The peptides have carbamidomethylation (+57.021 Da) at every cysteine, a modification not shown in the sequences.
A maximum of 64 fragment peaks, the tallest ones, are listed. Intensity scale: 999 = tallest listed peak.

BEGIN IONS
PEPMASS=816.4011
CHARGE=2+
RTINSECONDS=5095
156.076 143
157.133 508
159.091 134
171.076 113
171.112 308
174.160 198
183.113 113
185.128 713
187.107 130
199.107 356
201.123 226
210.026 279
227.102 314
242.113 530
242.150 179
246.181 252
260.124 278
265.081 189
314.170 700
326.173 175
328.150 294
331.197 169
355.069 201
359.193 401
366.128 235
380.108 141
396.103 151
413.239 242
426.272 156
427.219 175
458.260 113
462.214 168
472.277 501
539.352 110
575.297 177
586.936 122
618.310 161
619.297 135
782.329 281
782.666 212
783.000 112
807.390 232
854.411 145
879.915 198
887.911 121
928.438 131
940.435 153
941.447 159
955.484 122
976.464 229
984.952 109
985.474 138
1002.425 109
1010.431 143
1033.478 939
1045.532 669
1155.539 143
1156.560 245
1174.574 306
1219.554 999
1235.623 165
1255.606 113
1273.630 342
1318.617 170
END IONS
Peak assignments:
y4 462.214
y5 +L 575.297
y9 976.464
y10 +G 1033.478
y11 +W 1219.554
y12 +V 1318.617
b2 +AL 185.128
b3 +E 314.170
b4 +V 413.239
y2-NH3 201.123
b8-NH3 854.411
a2 157.133
precursor-H2O++ 807.390
imm W 159.091
What it could be:
1. ALEVWGSQDALEDAK - strong
Theoretical neutral mass: 1630.7839 Da
Intensity explained: 35%
Backbone bonds with an ion: 7 of 14
Observed mass: 1630.788 Da
Residues whose order the peaks leave open: A1-L2, S7-A10, E12-K15

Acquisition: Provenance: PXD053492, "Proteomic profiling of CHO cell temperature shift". The biological material was derived from Cricetulus griseus. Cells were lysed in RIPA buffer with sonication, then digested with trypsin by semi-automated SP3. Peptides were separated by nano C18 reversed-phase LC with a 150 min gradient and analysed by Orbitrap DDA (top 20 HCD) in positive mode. The sample: strain: CHO-K1 (monoclonal antibody producing); material: cells; medium: SFM-II; treatment: temperature shift to 31 °C. Protease for the digest: trypsin. Setup: Orbitrap Eclipse, HCD.